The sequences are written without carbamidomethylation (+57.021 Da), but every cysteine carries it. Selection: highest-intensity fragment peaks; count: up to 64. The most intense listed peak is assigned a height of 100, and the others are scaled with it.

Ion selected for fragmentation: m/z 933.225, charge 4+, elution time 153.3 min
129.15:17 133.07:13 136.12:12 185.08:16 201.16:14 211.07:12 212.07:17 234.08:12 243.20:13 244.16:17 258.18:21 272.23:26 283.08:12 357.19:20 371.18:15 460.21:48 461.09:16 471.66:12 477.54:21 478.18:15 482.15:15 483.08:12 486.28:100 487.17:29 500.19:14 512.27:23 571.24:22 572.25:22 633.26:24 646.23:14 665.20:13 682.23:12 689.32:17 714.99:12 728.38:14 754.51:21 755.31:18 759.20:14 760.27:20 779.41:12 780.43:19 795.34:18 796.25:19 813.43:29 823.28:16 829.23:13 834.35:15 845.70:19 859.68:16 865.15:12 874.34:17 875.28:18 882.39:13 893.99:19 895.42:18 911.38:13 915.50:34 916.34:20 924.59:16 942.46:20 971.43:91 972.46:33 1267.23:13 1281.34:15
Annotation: 234.08 y2 +SK, 460.21 y4 +PE, 689.32 y6 +TQ, 760.27 y7 +A, 874.34 y8 +N, 971.43 y9 +P, 486.28 y9 2+, 915.50 y16 2+, 258.18 b2 +EK, 371.18 b3 +I, 500.19 b4 +E, 571.24 b5 +A, 813.43 b7 +EL, 942.46 b8 +Q[Deamidated], 471.66 b8 2+, 780.43 b13 2+, 1267.23 b21 2+, 136.12 Imm-Y, 461.09 y4 isotope, 972.46 y9 isotope
Plausible peptides:
1) EKIEAELQ[Deamidated]DICNDVLELLDKYLIPNATQPESK - 0.80
2) EKIEAELQDICN[Deamidated]DVLELLDKYLIPNATQPESK - 0.15
Neutral mass: 3728.871 Da

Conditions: Proteins were cut into peptides with trypsin. Fragmentation method: HCD. Fragment m/z values are accurate only to about 0.5.